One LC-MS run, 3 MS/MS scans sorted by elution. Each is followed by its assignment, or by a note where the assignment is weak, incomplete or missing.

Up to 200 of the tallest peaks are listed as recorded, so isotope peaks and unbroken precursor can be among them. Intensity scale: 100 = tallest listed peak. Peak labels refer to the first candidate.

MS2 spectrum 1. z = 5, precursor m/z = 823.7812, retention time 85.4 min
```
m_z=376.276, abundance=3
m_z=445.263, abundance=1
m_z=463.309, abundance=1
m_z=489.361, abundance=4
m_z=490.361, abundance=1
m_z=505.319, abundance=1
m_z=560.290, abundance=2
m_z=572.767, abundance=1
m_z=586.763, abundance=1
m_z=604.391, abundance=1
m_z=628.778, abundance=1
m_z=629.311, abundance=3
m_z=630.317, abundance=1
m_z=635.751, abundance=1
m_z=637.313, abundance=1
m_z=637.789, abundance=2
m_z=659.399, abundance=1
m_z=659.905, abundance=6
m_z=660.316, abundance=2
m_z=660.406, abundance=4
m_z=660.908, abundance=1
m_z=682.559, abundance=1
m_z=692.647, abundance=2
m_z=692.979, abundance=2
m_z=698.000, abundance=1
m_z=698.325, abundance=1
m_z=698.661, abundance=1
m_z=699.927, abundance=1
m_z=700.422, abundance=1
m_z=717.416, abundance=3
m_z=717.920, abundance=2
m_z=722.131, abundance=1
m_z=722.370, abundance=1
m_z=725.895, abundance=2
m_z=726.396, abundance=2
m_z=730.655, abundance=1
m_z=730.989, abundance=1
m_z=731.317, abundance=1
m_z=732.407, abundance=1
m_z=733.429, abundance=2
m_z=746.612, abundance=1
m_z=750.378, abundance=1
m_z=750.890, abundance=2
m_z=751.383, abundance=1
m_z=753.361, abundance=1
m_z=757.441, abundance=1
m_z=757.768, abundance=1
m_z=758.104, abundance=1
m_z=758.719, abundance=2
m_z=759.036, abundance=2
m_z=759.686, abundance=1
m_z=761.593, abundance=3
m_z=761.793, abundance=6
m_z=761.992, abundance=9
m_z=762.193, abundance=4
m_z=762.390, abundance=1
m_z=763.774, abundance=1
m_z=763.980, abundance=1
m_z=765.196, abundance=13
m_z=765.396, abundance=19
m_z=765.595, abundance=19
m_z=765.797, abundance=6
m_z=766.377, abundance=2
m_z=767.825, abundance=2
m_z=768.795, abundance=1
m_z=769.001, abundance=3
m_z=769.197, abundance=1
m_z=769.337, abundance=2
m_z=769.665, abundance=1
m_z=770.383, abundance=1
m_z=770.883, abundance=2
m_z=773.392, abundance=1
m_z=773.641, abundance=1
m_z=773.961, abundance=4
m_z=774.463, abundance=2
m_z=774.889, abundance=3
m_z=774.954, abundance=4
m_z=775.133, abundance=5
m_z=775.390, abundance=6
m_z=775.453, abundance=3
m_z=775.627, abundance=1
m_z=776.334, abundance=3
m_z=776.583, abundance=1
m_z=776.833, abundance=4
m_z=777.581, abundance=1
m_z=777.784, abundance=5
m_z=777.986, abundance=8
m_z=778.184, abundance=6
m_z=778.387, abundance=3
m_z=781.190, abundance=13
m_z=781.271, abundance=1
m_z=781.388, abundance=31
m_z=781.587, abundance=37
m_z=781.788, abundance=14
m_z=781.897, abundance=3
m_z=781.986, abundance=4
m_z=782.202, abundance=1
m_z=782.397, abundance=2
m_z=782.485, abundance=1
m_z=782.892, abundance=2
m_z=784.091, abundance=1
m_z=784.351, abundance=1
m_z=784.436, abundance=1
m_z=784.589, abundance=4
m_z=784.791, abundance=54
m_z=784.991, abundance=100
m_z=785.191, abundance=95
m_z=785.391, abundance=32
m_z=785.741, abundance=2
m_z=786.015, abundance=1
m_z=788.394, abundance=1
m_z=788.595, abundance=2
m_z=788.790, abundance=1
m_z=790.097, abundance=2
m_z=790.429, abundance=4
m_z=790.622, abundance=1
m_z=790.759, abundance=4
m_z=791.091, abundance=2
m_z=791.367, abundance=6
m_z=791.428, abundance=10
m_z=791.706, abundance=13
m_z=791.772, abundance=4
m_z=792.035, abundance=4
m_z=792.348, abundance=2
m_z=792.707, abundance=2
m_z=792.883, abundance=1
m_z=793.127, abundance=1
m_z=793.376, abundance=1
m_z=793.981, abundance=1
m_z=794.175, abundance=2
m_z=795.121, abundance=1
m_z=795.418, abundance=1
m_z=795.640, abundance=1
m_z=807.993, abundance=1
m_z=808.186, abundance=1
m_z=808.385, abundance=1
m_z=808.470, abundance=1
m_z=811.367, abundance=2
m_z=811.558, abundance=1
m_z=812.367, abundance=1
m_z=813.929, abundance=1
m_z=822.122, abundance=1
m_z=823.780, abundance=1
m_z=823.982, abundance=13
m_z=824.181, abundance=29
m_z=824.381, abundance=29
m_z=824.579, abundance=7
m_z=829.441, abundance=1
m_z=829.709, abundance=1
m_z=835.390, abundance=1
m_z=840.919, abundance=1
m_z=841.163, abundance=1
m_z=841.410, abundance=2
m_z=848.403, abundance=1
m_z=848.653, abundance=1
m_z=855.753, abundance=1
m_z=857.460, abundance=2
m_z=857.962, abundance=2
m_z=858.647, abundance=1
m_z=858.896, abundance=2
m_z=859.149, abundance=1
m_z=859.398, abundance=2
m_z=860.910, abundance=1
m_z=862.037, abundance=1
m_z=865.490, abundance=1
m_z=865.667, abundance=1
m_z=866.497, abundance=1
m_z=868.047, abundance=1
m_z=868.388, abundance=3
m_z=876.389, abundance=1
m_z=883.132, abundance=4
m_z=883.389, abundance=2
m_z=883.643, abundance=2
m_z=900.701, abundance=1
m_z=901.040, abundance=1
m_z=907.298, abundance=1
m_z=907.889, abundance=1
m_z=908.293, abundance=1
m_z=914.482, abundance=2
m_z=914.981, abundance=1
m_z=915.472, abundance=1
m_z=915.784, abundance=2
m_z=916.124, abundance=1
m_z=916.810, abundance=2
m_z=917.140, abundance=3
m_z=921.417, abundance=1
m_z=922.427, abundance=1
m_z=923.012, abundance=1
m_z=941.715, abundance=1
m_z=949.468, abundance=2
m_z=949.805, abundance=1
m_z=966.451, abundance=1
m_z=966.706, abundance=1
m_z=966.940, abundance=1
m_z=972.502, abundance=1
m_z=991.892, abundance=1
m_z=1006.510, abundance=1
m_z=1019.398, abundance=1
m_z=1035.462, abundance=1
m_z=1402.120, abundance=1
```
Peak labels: 376.276 y1; 489.361 y2; 604.391 y3; 733.429 y4; 659.905 y7^2+; 717.416 y8^2+; 773.961 y9^2+; 857.460 y10^2+; 914.482 y11^2+; 445.263 b2; 560.290 b3; 1019.398 b6; 635.751 b8^2+; 808.470 y10-H3PO4^2+; 865.490 y11-H3PO4^2+; 629.311 b4-H3PO4; 921.417 b6-H3PO4; 1035.462 b7-H3PO4; 586.763 b8-H3PO4^2+; 776.334 b11-H3PO4^2+; 823.780 parent^5+; 490.361 y2 iso1; 630.317 b4-H3PO4 iso1; 660.406 y7^2+ iso1; 660.908 y7^2+ iso2; 717.920 y8^2+ iso1; 774.463 y9^2+ iso1; 776.833 b11-H3PO4^2+ iso1; 857.962 y10^2+ iso1; 914.981 y11^2+ iso1; 922.427 b6-H3PO4 iso1
First choice: (+229.16)-SQDS(+79.97)YENHTYDK(+229.16)S(+79.97)NNS(+79.97)IDLK(+229.16)DEDIK(+229.16)
Posterior probability: 0.65
Alternatives: (+229.16)-SQDS(+79.97)YENHT(+79.97)YDK(+229.16)SNNS(+79.97)IDLK(+229.16)DEDIK(+229.16) (0.15); (+229.16)-SQDS(+79.97)YENHTY(+79.97)DK(+229.16)SNNS(+79.97)IDLK(+229.16)DEDIK(+229.16) (0.05); other (0.15)

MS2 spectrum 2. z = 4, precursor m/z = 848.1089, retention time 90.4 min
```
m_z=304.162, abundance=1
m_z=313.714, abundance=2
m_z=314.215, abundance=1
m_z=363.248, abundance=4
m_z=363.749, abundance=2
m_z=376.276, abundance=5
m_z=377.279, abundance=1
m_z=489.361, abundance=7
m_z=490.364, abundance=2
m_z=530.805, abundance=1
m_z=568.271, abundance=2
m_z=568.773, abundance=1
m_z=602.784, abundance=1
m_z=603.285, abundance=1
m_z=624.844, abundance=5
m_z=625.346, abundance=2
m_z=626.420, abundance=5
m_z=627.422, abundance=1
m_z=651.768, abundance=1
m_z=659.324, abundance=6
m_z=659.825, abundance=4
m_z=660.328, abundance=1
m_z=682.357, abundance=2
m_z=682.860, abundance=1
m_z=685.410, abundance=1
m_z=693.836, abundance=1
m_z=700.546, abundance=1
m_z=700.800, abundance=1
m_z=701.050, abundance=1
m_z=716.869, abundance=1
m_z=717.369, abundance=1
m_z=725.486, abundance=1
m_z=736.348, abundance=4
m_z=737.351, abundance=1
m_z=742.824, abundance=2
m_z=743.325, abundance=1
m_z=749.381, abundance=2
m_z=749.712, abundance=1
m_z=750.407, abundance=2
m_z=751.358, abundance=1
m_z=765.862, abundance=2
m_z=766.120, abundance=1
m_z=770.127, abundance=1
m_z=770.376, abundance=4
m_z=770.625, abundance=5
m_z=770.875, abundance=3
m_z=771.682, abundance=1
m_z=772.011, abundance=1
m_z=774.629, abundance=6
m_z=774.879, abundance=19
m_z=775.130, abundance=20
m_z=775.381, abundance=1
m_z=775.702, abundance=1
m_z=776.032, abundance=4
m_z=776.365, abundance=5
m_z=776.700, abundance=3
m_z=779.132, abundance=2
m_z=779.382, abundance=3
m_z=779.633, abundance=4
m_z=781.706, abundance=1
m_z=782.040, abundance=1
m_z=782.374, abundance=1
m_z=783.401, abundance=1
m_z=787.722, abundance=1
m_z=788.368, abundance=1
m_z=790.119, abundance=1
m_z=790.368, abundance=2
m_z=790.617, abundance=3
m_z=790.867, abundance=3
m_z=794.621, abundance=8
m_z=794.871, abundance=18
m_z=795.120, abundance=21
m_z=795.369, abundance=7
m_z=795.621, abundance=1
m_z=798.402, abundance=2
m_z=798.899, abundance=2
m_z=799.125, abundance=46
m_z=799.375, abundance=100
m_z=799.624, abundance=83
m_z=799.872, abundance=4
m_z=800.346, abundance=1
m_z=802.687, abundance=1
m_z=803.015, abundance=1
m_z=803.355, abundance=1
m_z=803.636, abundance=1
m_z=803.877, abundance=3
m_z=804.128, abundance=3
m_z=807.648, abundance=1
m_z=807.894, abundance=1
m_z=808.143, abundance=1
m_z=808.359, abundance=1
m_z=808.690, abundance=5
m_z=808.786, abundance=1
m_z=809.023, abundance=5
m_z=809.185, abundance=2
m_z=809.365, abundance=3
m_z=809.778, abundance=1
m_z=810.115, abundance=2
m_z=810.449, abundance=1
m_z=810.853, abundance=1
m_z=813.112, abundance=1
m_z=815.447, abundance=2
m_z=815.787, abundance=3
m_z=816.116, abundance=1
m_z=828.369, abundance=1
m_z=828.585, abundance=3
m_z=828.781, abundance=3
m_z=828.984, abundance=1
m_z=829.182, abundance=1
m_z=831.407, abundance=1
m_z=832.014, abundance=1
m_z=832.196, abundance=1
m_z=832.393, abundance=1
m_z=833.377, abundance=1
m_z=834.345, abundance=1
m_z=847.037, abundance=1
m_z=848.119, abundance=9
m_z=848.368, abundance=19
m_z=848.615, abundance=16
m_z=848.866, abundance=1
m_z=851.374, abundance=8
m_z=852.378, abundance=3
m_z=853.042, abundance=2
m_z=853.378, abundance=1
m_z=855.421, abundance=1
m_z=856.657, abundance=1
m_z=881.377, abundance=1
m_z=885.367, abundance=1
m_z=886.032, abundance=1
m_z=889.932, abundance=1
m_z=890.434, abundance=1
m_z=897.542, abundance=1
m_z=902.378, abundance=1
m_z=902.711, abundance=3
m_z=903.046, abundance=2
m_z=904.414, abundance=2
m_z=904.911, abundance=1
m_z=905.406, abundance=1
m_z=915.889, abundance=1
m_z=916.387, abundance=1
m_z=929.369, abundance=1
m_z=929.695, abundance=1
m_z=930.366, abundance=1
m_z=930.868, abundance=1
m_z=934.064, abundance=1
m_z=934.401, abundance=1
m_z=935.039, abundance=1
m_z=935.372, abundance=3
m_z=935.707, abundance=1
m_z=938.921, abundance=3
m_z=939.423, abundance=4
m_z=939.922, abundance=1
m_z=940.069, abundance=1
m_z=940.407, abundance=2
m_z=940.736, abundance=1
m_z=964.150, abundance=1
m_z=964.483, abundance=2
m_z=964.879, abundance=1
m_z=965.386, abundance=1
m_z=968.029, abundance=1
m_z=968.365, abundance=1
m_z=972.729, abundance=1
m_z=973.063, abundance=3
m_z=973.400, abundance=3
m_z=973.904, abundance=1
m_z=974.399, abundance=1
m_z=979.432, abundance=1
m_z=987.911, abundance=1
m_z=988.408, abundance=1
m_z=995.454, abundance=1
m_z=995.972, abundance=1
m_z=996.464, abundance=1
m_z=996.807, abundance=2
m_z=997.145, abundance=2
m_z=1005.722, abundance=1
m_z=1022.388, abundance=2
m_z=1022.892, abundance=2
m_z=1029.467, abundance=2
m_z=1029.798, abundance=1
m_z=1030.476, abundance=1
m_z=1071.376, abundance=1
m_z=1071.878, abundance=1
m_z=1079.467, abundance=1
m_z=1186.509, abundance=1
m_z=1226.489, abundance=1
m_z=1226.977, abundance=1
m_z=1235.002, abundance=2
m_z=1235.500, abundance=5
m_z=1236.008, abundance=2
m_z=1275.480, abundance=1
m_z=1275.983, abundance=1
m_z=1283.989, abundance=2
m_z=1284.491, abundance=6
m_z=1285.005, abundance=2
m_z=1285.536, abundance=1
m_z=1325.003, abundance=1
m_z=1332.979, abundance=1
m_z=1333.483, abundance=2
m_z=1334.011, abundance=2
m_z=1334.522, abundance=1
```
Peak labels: 376.276 y1; 489.361 y2; 626.420 y3; 313.714 y3^2+; 725.486 y4; 363.248 y4^2+; 897.542 y6; 530.805 y7^2+; 624.844 y9^2+; 682.357 y10^2+; 765.862 y11^2+; 904.414 y13^2+; 987.911 y14^2+; 885.367 y19^3+; 736.348 b4; 851.374 b5; 979.432 b6; 568.271 b7^2+; 651.768 b8^2+; 930.366 b12^2+; 1071.376 b14^2+; 1332.979 b19^2+; 716.869 y11-H3PO4^2+; 798.402 y12-H3PO4^2+; 855.421 y13-H3PO4^2+; 938.921 y14-H3PO4^2+; 995.454 y15-H3PO4^2+; 834.345 b5-NH3; 602.784 b8-H3PO4^2+; 659.324 b9-H3PO4^2+; 742.824 b10-H3PO4^2+; 881.377 b12-H3PO4^2+; 964.879 b13-H3PO4^2+; 1022.388 b14-H3PO4^2+; 1283.989 b19-H3PO4^2+; 314.215 y3^2+ iso1; 363.749 y4^2+ iso1; 377.279 y1 iso1; 490.364 y2 iso1; 568.773 b7^2+ iso1; 603.285 b8-H3PO4^2+ iso1; 625.346 y9^2+ iso1; 627.422 y3 iso1; 659.825 b9-H3PO4^2+ iso1; 660.328 b9-H3PO4^2+ iso2; 682.860 y10^2+ iso1; 717.369 y11-H3PO4^2+ iso1; 737.351 b4 iso1; 743.325 b10-H3PO4^2+ iso1; 798.899 y12-H3PO4^2+ iso1; 852.378 b5 iso1; 853.378 b5 iso2; 904.911 y13^2+ iso1; 905.406 y13^2+ iso2; 930.868 b12^2+ iso1; 939.423 y14-H3PO4^2+ iso1; 939.922 y14-H3PO4^2+ iso2; 965.386 b13-H3PO4^2+ iso1; 988.408 y14^2+ iso1; 1022.892 b14-H3PO4^2+ iso1; 1071.878 b14^2+ iso1; 1284.491 b19-H3PO4^2+ iso1; 1333.483 b19^2+ iso1
First choice: (+229.16)-NYNDDQRS(+79.97)LS(+79.97)NYS(+79.97)DTSYGDVHLK(+229.16)
Posterior probability: 0.90
Calculated monoisotopic mass: 3388.4093 Da | Precursor error: -0.8 ppm | Bond coverage: 16 of 22 | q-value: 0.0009 | Residues whose order the peaks leave open: N1-D4, N11-Y12, T15-S16, G18-D19

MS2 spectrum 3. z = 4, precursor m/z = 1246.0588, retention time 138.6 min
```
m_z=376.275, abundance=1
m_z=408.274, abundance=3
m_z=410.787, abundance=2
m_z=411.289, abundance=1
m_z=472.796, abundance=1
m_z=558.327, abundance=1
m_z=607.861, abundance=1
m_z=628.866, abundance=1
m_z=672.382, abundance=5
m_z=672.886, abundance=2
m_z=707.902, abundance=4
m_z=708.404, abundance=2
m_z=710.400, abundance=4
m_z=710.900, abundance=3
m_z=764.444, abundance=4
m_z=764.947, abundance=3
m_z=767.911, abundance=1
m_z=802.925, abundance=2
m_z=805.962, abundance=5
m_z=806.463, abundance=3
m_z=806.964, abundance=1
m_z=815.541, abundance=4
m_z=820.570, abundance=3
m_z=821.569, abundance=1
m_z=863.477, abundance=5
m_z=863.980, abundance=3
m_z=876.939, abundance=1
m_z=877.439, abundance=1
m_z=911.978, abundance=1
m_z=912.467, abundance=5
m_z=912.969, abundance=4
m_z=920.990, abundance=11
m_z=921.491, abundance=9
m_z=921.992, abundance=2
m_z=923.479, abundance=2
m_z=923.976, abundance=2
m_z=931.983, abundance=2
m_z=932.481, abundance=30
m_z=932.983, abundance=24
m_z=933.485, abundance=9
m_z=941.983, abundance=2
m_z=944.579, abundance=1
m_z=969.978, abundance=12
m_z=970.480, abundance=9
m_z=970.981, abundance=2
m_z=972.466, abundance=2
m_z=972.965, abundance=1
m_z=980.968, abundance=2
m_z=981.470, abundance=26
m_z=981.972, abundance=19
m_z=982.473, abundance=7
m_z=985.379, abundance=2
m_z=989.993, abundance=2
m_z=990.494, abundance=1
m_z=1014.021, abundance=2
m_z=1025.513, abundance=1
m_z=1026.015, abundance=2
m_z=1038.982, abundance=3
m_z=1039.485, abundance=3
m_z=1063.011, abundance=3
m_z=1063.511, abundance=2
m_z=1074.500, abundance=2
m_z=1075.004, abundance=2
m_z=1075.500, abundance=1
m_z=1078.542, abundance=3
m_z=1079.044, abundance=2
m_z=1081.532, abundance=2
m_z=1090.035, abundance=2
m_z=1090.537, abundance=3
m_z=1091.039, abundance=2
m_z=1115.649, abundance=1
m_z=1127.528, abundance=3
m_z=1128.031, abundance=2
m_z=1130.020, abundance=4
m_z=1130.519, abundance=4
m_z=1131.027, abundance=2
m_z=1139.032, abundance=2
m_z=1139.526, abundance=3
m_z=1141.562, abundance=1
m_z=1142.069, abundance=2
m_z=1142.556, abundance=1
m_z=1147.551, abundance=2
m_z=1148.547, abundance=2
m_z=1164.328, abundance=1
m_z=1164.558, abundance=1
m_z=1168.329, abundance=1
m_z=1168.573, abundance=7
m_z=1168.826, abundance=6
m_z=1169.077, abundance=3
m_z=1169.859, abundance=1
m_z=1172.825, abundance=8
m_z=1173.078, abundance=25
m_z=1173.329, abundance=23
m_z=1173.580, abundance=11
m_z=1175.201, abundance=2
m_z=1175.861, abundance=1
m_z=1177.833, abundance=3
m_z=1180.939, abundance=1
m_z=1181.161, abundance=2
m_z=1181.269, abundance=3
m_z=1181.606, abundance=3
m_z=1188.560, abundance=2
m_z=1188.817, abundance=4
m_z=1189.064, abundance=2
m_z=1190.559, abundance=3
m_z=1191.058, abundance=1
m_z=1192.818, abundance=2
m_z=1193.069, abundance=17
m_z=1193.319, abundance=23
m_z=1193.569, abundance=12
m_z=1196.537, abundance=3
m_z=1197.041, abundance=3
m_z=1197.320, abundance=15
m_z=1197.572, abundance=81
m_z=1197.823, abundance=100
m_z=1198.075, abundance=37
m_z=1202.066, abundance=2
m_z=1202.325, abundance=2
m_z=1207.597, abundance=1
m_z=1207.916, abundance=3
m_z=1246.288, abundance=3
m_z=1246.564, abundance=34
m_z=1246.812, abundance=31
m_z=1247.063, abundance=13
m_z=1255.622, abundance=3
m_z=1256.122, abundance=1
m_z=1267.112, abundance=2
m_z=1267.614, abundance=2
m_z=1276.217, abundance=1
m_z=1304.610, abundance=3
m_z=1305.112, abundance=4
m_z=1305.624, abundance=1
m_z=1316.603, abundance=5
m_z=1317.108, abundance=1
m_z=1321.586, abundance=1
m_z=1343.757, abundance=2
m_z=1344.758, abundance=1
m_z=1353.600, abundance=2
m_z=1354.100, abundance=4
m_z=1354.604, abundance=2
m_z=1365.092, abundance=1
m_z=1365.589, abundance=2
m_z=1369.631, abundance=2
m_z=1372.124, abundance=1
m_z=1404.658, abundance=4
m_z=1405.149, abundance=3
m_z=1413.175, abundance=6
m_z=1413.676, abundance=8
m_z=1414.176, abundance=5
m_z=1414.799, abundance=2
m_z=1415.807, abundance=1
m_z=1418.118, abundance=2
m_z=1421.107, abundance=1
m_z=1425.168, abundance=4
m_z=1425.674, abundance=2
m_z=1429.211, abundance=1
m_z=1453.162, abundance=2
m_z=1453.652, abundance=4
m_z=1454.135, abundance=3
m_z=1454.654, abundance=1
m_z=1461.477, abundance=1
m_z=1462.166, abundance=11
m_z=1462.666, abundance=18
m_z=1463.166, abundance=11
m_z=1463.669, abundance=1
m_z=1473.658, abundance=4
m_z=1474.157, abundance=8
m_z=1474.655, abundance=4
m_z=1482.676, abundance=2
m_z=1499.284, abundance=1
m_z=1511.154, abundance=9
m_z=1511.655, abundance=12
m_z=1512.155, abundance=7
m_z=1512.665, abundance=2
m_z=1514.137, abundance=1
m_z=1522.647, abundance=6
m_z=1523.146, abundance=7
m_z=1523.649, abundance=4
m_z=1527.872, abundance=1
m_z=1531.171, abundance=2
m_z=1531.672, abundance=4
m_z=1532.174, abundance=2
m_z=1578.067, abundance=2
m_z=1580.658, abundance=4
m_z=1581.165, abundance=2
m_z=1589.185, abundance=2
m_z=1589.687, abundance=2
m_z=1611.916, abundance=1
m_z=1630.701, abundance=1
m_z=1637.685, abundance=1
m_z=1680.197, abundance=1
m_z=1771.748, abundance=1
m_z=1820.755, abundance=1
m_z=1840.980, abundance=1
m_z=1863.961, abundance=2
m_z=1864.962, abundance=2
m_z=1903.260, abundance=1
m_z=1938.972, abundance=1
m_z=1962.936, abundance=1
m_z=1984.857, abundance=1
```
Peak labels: 376.275 y1; 820.570 y3; 410.787 y3^2+; 628.866 y7^2+; 710.400 y8^2+; 767.911 y9^2+; 981.470 y12^2+; 1038.982 y13^2+; 1074.500 y14^2+; 1139.032 y15^2+; 815.541 b3; 408.274 b3^2+; 944.579 b4; 472.796 b4^2+; 1115.649 b6; 558.327 b6^2+; 607.861 b7^2+; 1343.757 b8; 672.382 b8^2+; 1414.799 b9; 707.902 b9^2+; 1527.872 b10; 764.444 b10^2+; 912.467 b12^2+; 969.978 b13^2+; 1063.011 b15^2+; 1127.528 b16^2+; 1863.961 y12-H3PO4; 932.481 y12-H3PO4^2+; 972.466 y12-H2O^2+; 1025.513 y14-H3PO4^2+; 1090.035 y15-H3PO4^2+; 1130.020 y15-H2O^2+; 805.962 b11-H3PO4^2+; 863.477 b12-H3PO4^2+; 1840.980 b13-H3PO4; 920.990 b13-H3PO4^2+; 1014.021 b15-H3PO4^2+; 1078.542 b16-H3PO4^2+; 1190.559 b18-H3PO4^2+; 411.289 y3^2+ iso1; 672.886 b8^2+ iso1; 708.404 b9^2+ iso1; 710.900 y8^2+ iso1; 764.947 b10^2+ iso1; 806.463 b11-H3PO4^2+ iso1; 806.964 b11-H3PO4^2+ iso2; 821.569 y3 iso1; 863.980 b12-H3PO4^2+ iso1; 912.969 b12^2+ iso1; 921.491 b13-H3PO4^2+ iso1; 921.992 b13-H3PO4^2+ iso2; 932.983 y12-H3PO4^2+ iso1; 933.485 y12-H3PO4^2+ iso2; 970.480 b13^2+ iso1; 970.981 b13^2+ iso2; 972.965 y12-H2O^2+ iso1; 981.972 y12^2+ iso1; 982.473 y12^2+ iso2; 1026.015 y14-H3PO4^2+ iso1; 1039.485 y13^2+ iso1; 1063.511 b15^2+ iso1; 1075.004 y14^2+ iso1; 1075.500 y14^2+ iso2; 1079.044 b16-H3PO4^2+ iso1; 1090.537 y15-H3PO4^2+ iso1; 1091.039 y15-H3PO4^2+ iso2; 1128.031 b16^2+ iso1; 1130.519 y15-H2O^2+ iso1; 1131.027 y15-H2O^2+ iso2; 1139.526 y15^2+ iso1; 1191.058 b18-H3PO4^2+ iso1; 1344.758 b8 iso1; 1415.807 b9 iso1; 1864.962 y12-H3PO4 iso1
First choice: (+229.16)-LK(+229.16)DEGNVEALT(+79.97)DDGEEGS(+79.97)INEADPYS(+79.97)DYFSSDSK(+229.16)K(+229.16)
Posterior probability: 0.90
Calculated monoisotopic mass: 4980.2215 Da | Precursor error: -3.1 ppm | Bond coverage: 20 of 34 | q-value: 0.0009 | Residues whose order the peaks leave open: L1-D3, G5-N6, T11-D12, G14-E15, G17-N20, P24-S26, F29-D32, S33-K34

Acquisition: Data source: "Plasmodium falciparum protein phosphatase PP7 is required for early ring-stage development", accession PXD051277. Source organism: Plasmodium falciparum 3D7. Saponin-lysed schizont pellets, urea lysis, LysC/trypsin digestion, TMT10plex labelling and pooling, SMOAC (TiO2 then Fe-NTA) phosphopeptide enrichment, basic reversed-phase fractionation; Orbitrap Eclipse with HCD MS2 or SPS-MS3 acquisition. Conditions of this sample: strain: 3D7 DiCre PP7-HA:loxP; material: schizonts (saponin-lysed parasite pellet); medium: RPMI 1640 with Albumax II in human erythrocytes; extract: SMOAC phosphopeptide enrichment, basic reversed-phase fractionation; tmt channels: vehicle (DMSO) vs rapamycin-induced PP7 disruption, 5 each; fraction: fraction 4. The proteins underwent trypsin digestion. The spectra come from Orbitrap Eclipse, and fragmentation was by CID.